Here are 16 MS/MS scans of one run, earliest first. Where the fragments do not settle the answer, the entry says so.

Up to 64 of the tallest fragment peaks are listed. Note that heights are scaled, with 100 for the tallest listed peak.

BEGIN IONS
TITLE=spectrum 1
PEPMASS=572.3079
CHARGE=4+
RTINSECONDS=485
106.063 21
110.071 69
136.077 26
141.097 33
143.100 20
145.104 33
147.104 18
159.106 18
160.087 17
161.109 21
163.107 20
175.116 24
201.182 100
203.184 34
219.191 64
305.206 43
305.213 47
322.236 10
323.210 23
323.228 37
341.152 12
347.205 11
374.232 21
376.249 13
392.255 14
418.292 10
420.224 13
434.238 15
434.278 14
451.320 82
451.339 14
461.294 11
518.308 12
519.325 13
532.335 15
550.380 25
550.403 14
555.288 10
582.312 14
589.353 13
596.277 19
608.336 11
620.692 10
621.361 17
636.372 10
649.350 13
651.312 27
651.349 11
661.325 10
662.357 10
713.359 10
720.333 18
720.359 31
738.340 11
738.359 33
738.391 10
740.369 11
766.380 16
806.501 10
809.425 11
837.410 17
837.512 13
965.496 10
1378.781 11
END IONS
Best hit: (itraq8)-SGSDSVQNNSSLGAQVK(itraq8)
Chance of being right: 90%
Other candidates: none close
Cleavages seen: 6 of 16
Ions assigned: 451.320 (y1), 550.380 (y2), 806.501 (y5), 738.359 (b5), 837.410 (b6), 965.496 (b7), 720.359 (b5-H2O), 809.425 (a6), 305.213 (tag ion)

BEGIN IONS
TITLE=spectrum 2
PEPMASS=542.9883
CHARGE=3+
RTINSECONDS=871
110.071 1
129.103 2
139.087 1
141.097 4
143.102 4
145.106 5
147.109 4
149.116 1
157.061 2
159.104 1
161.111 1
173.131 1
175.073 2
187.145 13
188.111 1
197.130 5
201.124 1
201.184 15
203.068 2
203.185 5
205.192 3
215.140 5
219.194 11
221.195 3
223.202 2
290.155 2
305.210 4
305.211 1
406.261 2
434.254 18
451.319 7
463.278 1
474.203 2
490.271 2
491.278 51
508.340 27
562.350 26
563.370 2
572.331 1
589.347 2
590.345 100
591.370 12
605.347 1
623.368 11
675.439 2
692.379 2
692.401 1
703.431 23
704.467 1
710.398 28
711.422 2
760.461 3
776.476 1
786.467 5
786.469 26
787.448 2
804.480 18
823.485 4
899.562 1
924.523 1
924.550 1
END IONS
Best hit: (itraq8)-EGVITISDGK(itraq8)
Chance of being right: 99%
Other candidates: none close
Cleavages seen: 9 of 9
Ions assigned: 451.319 (y1), 508.340 (y2), 623.368 (y3), 710.398 (y4), 823.485 (y5), 924.523 (y6), 434.254 (b1), 491.278 (b2), 590.345 (b3), 703.431 (b4), 804.480 (b5), 572.331 (b3-H2O), 786.467 (b5-H2O), 899.562 (b6-H2O), 406.261 (a1), 463.278 (a2), 562.350 (a3), 675.439 (a4), 173.131 (internal IS-CO), 175.073 (internal SD-CO), 187.145 (internal IT-CO), 197.130 (internal IT-H2O), 201.124 (internal IS), 203.068 (internal SD), 215.140 (internal IT), 305.211 (tag ion)

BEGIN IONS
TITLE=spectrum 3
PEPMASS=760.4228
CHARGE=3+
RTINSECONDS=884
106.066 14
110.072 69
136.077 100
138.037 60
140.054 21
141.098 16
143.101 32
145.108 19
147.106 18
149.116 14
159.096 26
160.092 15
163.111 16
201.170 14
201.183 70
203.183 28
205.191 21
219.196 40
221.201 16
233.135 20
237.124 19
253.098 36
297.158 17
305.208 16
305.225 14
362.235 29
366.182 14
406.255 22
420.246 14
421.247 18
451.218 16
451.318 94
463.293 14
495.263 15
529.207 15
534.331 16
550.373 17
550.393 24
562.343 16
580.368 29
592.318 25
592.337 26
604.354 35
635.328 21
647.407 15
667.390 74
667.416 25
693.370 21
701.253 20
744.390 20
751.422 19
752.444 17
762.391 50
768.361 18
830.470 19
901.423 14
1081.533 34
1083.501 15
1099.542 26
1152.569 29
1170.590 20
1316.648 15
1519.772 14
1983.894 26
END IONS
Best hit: (itraq8)-GIEFHTEESPQAVVK(itraq8)
Chance of being right: 90%
Other candidates: none close
Cleavages seen: 6 of 14 | Protein's organism: Arachis hypogaea
Ions assigned: 451.318 (y1), 550.393 (y2), 362.235 (b1), 604.354 (b3), 751.422 (b4), 495.263 (b6^2), 1316.648 (b9-H2O), 110.072 (imm. H)

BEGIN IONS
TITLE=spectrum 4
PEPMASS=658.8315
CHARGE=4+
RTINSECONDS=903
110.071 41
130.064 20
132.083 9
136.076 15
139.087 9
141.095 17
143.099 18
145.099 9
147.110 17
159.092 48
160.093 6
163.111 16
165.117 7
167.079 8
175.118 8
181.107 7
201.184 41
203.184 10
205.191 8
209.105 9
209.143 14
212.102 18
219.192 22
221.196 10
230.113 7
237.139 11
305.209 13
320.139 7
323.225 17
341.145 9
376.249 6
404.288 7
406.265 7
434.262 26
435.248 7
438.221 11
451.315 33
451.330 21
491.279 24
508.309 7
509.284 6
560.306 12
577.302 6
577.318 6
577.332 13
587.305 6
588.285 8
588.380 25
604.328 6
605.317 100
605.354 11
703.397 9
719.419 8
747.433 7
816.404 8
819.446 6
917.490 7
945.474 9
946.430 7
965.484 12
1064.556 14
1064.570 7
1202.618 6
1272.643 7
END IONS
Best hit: (itraq8)-EGNPNEWTQAHVFDDHK(itraq8)
Chance of being right: 99%
Other candidates: none close
Cleavages seen: 11 of 16
Ions assigned: 451.315 (y1), 588.380 (y2), 703.397 (y3), 965.484 (y5), 1064.570 (y6), 1272.643 (y8), 434.262 (b1), 491.279 (b2), 605.317 (b3), 816.404 (b5), 945.474 (b6), 587.305 (b3-H2O), 588.285 (b3-NH3), 406.265 (a1), 577.318 (a3), 212.102 (internal NP), 230.113 (internal TQ), 341.145 (internal PNE), 110.071 (imm. H), 159.092 (imm. W), 305.209 (tag ion)

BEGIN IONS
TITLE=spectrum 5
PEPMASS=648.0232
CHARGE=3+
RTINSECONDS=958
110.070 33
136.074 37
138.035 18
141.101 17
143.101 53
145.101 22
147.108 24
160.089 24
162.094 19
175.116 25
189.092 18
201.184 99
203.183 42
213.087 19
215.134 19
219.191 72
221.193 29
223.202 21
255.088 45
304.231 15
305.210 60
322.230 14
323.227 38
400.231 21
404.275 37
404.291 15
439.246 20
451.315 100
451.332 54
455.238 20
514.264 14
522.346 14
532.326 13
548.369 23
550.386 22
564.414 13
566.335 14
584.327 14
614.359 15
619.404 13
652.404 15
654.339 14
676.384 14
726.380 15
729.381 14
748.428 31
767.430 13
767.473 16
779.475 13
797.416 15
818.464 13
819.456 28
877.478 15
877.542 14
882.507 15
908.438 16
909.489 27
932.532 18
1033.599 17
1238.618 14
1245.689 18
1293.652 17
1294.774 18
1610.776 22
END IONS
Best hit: (itraq8)-VQTDALTPDMDK(itraq8)
Chance of being right: 98%
Other candidates: none close
Cleavages seen: 7 of 11
Ions assigned: 451.315 (y1), 566.335 (y2), 455.238 (y5^2), 404.275 (b1), 748.428 (b4), 819.456 (b5), 932.532 (b6), 1033.599 (b7), 305.210 (tag ion)

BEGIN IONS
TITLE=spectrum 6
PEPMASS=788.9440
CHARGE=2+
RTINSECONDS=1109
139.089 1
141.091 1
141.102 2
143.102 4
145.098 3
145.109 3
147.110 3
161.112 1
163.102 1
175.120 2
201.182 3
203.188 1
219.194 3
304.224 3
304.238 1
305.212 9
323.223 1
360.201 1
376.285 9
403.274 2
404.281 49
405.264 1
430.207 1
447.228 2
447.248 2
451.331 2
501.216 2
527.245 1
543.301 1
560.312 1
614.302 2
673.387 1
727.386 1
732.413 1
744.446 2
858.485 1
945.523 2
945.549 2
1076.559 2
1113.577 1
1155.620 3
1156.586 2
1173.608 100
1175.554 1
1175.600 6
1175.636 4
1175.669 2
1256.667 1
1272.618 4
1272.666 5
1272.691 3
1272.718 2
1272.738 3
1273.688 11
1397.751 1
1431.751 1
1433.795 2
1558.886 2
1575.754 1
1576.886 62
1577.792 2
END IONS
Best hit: (itraq8)-VPMSNALISGQR
Chance of being right: 99%
Other candidates: none close
Cleavages seen: 10 of 11 | Protein's organism: Arachis hypogaea
Ions assigned: 175.120 (y1), 360.201 (y3), 447.228 (y4), 560.312 (y5), 673.387 (y6), 744.446 (y7), 858.485 (y8), 945.523 (y9), 1076.559 (y10), 1173.608 (y11), 404.281 (b1), 430.207 (y4-NH3), 1156.586 (y11-NH3), 376.285 (a1), 1576.886 (parent), 501.216 (internal PMSNA), 614.302 (internal PMSNAL), 305.212 (tag ion)

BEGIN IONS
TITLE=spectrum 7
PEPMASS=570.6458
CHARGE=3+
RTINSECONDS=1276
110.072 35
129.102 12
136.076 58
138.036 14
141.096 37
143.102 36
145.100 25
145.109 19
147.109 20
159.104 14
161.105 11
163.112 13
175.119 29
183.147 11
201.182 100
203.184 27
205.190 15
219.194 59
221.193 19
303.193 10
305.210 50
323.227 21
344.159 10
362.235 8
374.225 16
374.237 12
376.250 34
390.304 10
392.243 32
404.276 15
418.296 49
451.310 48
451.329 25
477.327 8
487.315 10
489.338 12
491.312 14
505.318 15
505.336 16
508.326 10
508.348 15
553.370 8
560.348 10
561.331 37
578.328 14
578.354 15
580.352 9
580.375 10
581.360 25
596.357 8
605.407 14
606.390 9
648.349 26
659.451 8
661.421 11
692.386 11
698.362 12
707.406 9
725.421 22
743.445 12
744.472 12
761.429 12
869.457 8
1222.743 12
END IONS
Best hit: (itraq8)-SVSFFEEEK(itraq8)
Chance of being right: 90%
Other candidates: none close
Cleavages seen: 6 of 8
Ions assigned: 451.310 (y1), 580.352 (y2), 392.243 (b1), 491.312 (b2), 578.354 (b3), 725.421 (b4), 692.386 (y3-NH3), 707.406 (b4-H2O), 305.210 (tag ion)

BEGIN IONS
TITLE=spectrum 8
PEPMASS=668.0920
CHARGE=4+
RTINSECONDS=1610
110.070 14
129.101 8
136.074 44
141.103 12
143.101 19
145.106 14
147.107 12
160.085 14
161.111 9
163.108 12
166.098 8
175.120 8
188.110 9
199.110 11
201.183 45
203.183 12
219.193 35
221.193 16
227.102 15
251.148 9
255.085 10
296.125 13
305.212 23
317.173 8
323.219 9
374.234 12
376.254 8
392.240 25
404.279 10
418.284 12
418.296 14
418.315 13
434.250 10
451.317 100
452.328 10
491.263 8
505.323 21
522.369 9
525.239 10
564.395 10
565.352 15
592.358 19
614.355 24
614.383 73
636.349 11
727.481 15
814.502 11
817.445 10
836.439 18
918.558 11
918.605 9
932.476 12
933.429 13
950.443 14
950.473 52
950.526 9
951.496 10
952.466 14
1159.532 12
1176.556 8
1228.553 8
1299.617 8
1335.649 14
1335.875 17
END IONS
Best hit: (itraq8)-SLSEDNPESASAFESSLYK(itraq8)
Chance of being right: 99%
Other candidates: none close
Cleavages seen: 9 of 18 | Protein's organism: Arachis hypogaea
Ions assigned: 451.317 (y1), 614.383 (y2), 814.502 (y4), 392.240 (b1), 505.323 (b2), 592.358 (b3), 836.439 (b5), 950.473 (b6), 1176.556 (b8), 932.476 (b6-H2O), 933.429 (b6-NH3), 1159.532 (b8-NH3), 136.074 (imm. Y), 305.212 (tag ion)

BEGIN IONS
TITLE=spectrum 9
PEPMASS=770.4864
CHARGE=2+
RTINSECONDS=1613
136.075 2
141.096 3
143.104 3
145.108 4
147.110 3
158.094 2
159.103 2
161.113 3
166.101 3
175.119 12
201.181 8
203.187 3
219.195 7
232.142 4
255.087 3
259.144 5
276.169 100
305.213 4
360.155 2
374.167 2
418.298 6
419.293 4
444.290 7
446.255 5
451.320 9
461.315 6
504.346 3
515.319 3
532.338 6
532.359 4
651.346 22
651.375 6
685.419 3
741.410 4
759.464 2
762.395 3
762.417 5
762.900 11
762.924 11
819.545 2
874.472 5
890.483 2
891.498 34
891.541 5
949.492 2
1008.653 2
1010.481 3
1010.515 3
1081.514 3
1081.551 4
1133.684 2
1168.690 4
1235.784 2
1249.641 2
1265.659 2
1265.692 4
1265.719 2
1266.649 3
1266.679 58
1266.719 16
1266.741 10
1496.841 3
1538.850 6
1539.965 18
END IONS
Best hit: (itraq8)-INPLLAYK(itraq8)
Chance of being right: 60%
Other candidates: none close
Ions assigned: 451.320 (y1), 685.419 (y3), 1008.653 (y6), 418.298 (b1), 532.338 (b2), 515.319 (b2-NH3), 504.346 (a2), 136.075 (imm. Y), 305.213 (tag ion)

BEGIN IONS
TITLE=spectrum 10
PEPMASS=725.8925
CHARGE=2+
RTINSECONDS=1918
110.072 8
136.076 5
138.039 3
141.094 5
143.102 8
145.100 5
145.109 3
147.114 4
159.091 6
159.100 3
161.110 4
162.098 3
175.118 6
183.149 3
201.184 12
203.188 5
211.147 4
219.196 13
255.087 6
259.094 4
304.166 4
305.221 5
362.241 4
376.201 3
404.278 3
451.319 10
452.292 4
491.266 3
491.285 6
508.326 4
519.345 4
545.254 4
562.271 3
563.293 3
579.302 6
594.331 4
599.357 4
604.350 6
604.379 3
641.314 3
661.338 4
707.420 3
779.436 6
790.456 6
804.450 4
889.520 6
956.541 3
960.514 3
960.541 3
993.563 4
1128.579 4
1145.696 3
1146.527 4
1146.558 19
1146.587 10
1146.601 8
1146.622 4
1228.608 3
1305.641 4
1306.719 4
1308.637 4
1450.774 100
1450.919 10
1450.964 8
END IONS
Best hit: (itraq8)-GELWVWGSGR
Chance of being right: 90%
Other candidates: none close
Cleavages seen: 7 of 9
Ions assigned: 175.118 (y1), 376.201 (y4), 562.271 (y5), 661.338 (y6), 960.514 (y8), 362.241 (b1), 491.285 (b2), 604.350 (b3), 790.456 (b4), 889.520 (b5), 545.254 (y5-NH3), 159.091 (imm. W)

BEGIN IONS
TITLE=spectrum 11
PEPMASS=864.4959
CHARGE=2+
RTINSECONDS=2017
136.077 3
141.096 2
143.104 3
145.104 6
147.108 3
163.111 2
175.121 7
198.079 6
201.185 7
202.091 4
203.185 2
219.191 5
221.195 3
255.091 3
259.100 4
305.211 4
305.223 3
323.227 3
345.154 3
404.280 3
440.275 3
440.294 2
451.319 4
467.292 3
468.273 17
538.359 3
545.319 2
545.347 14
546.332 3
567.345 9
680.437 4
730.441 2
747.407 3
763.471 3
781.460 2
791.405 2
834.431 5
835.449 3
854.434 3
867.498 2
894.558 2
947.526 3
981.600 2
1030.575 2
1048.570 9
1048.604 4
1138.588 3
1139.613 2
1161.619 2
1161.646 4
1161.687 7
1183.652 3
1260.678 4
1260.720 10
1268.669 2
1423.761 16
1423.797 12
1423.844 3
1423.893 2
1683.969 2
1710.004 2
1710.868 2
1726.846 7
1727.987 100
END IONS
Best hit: (itraq8)-YVITLSSDGSILR
Chance of being right: 99%
Other candidates: none close
Cleavages seen: 8 of 12 | Protein's organism: Arachis hypogaea
Ions assigned: 175.121 (y1), 545.347 (y5), 747.407 (y7), 834.431 (y8), 947.526 (y9), 1048.570 (y10), 1161.646 (y11), 1260.720 (y12), 468.273 (b1), 567.345 (b2), 680.437 (b3), 894.558 (b5), 981.600 (b6), 1183.652 (b8), 1030.575 (y10-H2O), 763.471 (b4-H2O), 440.275 (a1), 1727.987 (parent), 136.077 (imm. Y), 305.211 (tag ion)

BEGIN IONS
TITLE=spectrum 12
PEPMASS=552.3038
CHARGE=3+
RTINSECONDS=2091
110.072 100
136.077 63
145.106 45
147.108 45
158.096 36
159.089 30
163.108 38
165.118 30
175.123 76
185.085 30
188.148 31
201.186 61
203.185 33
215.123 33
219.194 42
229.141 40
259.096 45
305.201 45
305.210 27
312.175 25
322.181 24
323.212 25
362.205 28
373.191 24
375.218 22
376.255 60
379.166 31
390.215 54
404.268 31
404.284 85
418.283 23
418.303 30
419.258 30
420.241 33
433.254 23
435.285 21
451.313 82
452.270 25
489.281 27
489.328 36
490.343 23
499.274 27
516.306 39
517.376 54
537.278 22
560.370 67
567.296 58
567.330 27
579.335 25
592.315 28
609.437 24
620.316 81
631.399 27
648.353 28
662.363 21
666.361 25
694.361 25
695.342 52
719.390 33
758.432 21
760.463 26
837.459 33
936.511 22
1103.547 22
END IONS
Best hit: (itraq8)-ALAAEVTSAFSQR
Chance of being right: 90%
Other candidates: none close
Cleavages seen: 8 of 12
Ions assigned: 390.215 (y3), 537.278 (y4), 695.342 (y6), 376.255 (b1), 489.328 (b2), 560.370 (b3), 631.399 (b4), 760.463 (b5)

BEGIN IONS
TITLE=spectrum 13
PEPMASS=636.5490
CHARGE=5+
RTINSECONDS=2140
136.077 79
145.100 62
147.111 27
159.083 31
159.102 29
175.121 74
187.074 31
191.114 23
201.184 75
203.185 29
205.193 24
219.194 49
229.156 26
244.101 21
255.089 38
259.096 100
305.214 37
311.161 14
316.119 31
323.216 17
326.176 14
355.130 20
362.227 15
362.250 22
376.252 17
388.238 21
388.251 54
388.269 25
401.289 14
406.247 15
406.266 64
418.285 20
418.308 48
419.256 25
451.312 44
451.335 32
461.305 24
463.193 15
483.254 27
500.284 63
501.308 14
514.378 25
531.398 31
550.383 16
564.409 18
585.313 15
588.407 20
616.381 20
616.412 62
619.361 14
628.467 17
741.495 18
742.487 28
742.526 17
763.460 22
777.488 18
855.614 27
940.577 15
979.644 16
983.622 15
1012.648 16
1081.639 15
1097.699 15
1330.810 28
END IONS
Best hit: (itraq8)-TPIFAEDVLGGEEGEGELVK(itraq8)PVER
Chance of being right: 60%
Other candidates: none close
Ions assigned: 175.121 (y1), 500.284 (y4), 1330.810 (y9), 406.266 (b1), 616.412 (b3), 763.460 (b4), 483.254 (y4-NH3), 588.407 (a3), 305.214 (tag ion)

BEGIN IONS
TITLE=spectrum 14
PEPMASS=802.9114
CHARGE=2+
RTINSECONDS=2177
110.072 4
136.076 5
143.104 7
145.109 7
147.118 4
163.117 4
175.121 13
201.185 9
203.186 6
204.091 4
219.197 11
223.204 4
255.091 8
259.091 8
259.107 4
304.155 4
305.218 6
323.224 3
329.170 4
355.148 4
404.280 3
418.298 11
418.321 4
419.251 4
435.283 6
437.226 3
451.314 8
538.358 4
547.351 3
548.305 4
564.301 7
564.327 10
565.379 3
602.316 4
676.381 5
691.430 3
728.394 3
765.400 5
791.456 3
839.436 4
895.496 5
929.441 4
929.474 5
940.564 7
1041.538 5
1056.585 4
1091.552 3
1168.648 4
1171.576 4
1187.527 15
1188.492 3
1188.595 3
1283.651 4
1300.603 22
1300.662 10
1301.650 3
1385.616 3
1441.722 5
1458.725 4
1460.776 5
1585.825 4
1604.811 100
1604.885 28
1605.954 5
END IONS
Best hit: (itraq8)-IEEYSDEIFR
Chance of being right: 90%
Other candidates: none close
Cleavages seen: 5 of 9 | Protein's organism: Arachis hypogaea
Ions assigned: 175.121 (y1), 929.441 (y7), 1187.527 (y9), 418.298 (b1), 676.381 (b3), 839.436 (b4), 1283.651 (b8), 1604.811 (parent), 136.076 (imm. Y)

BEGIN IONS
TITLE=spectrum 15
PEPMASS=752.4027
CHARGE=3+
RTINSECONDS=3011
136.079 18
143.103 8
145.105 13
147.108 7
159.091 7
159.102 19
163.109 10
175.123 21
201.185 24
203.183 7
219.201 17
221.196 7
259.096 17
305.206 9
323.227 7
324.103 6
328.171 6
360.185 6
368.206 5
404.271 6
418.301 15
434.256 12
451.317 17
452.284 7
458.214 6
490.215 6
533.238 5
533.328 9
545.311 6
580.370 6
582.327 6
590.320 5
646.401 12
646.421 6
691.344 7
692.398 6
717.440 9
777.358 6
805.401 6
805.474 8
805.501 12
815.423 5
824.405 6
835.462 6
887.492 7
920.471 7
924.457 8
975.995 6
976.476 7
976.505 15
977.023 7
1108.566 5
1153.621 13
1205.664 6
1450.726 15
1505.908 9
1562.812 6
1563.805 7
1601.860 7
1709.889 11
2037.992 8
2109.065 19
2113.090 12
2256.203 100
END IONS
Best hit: (itraq8)-LLDRESMGEDLFWAIR
Chance of being right: 90%
Other candidates: none close
Cleavages seen: 6 of 15
Ions assigned: 175.123 (y1), 545.311 (y4), 692.398 (y5), 805.474 (y6), 805.401 (y13^2), 418.301 (b1), 646.401 (b3), 1450.726 (b10), 1563.805 (b11), 975.995 (b14-NH3^2), 159.091 (imm. W)

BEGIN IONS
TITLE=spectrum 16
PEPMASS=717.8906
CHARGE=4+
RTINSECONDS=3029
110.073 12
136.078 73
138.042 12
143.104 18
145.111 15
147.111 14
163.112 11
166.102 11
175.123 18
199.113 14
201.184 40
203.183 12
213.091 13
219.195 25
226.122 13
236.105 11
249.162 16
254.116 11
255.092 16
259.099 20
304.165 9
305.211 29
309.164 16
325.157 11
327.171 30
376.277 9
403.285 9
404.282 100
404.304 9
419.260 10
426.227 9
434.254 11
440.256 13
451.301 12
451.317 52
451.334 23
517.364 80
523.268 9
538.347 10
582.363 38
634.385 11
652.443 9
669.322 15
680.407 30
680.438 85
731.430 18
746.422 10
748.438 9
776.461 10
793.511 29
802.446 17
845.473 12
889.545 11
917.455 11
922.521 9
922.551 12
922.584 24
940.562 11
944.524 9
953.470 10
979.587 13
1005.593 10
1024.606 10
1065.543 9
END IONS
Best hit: (itraq8)-VLYLETPSSAPTQLFDGYMK(itraq8)
Chance of being right: 90%
Other candidates: none close
Cleavages seen: 9 of 19
Ions assigned: 451.317 (y1), 582.363 (y2), 802.446 (y4), 917.455 (y5), 404.282 (b1), 517.364 (b2), 680.438 (b3), 793.511 (b4), 922.551 (b5), 1005.593 (b6-H2O), 652.443 (a3), 136.078 (imm. Y), 305.211 (tag ion)

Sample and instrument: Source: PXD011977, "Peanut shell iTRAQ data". The analysed material came from Arachis hypogaea. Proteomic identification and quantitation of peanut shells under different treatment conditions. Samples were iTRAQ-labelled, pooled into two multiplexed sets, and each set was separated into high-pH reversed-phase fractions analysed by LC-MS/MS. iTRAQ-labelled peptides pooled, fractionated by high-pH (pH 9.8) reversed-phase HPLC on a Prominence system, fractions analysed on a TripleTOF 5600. Experimental condition: run type: fraction series; material: shell; extract: high-pH reversed-phase peptide fraction; itraq channels: mixed treatment conditions. The digest was prepared with trypsin. MS/MS acquired on TripleTOF 5600.